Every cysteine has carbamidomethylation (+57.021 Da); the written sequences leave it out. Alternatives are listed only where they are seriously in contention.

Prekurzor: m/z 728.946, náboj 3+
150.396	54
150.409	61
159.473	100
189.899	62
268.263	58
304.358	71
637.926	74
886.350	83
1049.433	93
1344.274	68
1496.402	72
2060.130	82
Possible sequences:
  CEDRCEQGTYGNDCHQR - 60%
  none of these - 40%
Ions assigned: y7 at 886.35; y8 at 1049.43

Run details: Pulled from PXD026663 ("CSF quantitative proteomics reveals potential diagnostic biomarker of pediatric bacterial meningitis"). The origin of the sample is Homo sapiens. Experimental condition: material: cerebrospinal fluid. Cleaved with trypsin. Source instrument: Q Exactive. Processing: isotope clusters collapsed and converted to charge 1; other peaks left as measured.